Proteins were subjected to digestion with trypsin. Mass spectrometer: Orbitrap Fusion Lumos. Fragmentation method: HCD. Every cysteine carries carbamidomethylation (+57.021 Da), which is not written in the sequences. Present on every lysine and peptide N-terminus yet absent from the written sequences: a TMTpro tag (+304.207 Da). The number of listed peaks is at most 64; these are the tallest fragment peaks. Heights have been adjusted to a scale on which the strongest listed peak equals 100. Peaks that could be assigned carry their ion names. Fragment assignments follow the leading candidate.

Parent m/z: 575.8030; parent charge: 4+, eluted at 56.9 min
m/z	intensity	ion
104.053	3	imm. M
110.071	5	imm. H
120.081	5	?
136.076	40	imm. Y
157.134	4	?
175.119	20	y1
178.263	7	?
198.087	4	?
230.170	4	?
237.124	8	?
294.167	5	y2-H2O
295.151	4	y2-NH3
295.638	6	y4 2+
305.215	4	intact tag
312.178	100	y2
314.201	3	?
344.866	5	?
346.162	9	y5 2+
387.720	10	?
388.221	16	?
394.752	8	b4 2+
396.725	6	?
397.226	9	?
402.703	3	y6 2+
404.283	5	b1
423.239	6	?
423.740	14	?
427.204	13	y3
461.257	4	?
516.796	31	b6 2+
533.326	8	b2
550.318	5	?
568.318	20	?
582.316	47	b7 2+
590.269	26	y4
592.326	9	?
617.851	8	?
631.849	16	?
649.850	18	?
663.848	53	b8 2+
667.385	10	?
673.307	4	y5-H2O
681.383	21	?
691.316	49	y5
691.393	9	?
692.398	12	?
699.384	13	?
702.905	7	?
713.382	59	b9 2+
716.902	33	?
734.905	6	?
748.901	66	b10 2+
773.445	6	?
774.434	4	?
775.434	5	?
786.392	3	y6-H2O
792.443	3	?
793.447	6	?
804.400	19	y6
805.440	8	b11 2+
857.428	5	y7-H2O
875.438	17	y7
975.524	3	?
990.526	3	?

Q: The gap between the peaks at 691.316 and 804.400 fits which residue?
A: The separation is 113.084, consistent with leucine or isoleucine (L/I) at residue mass 113.084.

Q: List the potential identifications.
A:
* VEVRPM[+15.9949]MYVALTYDHR - probable, 90%
* VEVRPMM[+15.9949]YVALTYDHR - unlikely, 5%
Too few site-determining ions to place the modification firmly.

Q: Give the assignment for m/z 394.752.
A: m/z: 394.752 | Ion: b4 2+ | Description: the first 4 residues (VEVR), charge 2+

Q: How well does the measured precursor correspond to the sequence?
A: The theoretical m/z is 575.8017, which gives an error of +2.2 ppm.

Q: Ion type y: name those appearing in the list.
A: y1, y2, y3, y4, y5, y6 and y7.

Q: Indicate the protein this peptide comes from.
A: Dihydrolipoyllysine-residue succinyltransferase component of 2-oxoglutarate dehydrogenase complex, mitochondrial (Dlst, Q9D2G2), residues 411 to 426.